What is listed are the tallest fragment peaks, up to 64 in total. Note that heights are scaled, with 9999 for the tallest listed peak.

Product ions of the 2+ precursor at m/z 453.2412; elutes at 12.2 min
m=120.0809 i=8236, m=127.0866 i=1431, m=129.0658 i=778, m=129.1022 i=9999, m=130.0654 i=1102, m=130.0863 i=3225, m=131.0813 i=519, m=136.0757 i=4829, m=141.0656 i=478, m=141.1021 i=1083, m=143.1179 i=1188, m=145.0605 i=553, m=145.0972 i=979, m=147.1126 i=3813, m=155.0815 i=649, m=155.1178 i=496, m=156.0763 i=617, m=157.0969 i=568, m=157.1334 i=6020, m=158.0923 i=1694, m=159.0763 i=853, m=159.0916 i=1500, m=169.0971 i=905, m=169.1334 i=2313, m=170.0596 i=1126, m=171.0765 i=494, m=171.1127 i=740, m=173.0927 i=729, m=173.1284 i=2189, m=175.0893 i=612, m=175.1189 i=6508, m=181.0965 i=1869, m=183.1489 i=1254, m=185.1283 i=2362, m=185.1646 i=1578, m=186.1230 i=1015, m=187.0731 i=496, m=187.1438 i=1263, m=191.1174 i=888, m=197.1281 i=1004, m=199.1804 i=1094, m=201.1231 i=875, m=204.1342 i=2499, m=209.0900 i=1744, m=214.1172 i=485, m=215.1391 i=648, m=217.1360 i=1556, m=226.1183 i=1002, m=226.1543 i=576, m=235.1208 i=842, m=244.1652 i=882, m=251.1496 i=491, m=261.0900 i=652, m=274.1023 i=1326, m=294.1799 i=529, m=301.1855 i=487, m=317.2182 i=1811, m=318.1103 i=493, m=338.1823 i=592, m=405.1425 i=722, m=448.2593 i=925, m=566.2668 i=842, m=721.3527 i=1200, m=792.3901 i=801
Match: IASGEMLGK
Est. probability: 0.99
Theoretical neutral mass: 904.4688 Da; Precursor mass error: -1.1 ppm; Cleavages seen: 6 of 8; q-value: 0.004; Source protein: Malate dehydrogenase (mdh, A0ABX1TUW2); Location: 25-33; Measured neutral mass: 904.468 Da; Order not shown by the fragments: S3-E5
Fragment matches:
129.1022,y1-18
130.0863,y1-17
147.1126,y1
157.1334,a2
185.1283,b2
186.1230,y2-18
204.1342,y2
244.1652,a3
274.1023,internal-SGE
317.2182,y3
318.1103,internal-GEM
405.1425,internal-SGEM
448.2593,y4
721.3527,y7
792.3901,y8

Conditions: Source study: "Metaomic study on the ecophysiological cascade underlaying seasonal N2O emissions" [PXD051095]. Long-term metaproteomics, resolved with metagenomes, was combined with ex situ kinetic tests to study the ecophysiology of a nitrous oxide (N2O)-emitting wastewater treatment plant community across seasons. The aim was to find the environmental and operational triggers of nitrification imbalance that lead to N2O emissions. Runs are activated sludge biomass samples collected over time. Recorded for this sample: organism: wastewater treatment plant microbial community; extract: total protein, tryptic peptides. The protease here was trypsin. Data were collected with HCD fragmentation on Q Exactive Plus.